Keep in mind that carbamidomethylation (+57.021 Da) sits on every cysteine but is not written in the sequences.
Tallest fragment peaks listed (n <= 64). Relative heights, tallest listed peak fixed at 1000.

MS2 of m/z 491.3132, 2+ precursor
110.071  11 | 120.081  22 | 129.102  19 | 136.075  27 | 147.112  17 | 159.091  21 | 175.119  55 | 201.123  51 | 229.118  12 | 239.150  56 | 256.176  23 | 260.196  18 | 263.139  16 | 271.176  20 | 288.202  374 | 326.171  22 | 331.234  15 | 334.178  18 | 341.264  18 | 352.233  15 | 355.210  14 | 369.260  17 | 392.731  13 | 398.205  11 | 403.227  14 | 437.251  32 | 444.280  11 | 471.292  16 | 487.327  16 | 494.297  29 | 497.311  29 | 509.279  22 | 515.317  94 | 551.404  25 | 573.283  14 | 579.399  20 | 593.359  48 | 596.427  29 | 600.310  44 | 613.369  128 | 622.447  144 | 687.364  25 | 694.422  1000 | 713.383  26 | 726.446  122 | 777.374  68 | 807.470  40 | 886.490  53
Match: VRLPLDLR (very strong, 99%)
Mods: none | Elemental formula: C44H80N14O11 | Calculated monoisotopic mass: 980.6131 Da | Error: -1.3 ppm | Backbone bonds with an ion: 5 of 7
Labelled peaks:
110.071  11 (?) | 120.081  22 (?) | 129.102  19 (?) | 136.075  27 (?) | 147.112  17 (?) | 159.091  21 (?) | 175.119  55 (y1) | 201.123  51 (internal LD-CO) | 229.118  12 (internal LD) | 239.150  56 (b2-NH3) | 256.176  23 (b2) | 260.196  18 (?) | 263.139  16 (?) | 271.176  20 (y2-NH3) | 288.202  374 (y2) | 326.171  22 (internal PLD) | 331.234  15 (?) | 334.178  18 (?) | 341.264  18 (a3) | 352.233  15 (b3-NH3) | 355.210  14 (y6-NH3++) | 369.260  17 (b3) | 392.731  13 (?) | 398.205  11 (?) | 403.227  14 (y3) | 437.251  32 (?) | 444.280  11 (?) | 471.292  16 (?) | 487.327  16 (?) | 494.297  29 (?) | 497.311  29 (?) | 509.279  22 (?) | 515.317  94 (?) | 551.404  25 (a5) | 573.283  14 (?) | 579.399  20 (b5) | 593.359  48 (?) | 596.427  29 (?) | 600.310  44 (?) | 613.369  128 (y5) | 622.447  144 (?) | 687.364  25 (?) | 694.422  1000 (b6) | 713.383  26 (?) | 726.446  122 (y6) | 777.374  68 (?) | 807.470  40 (?) | 886.490  53 (?)

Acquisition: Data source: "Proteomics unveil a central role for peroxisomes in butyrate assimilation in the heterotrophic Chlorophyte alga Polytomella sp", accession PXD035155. The sample is from Polytomella sp. SAG 198.80. The sample: strain: SAG 198.80; material: cells; medium: HBP medium with butyrate (1 gC/L); time: exponential growth phase. enzyme=trypsin. Analysis was carried out on Q Exactive HF.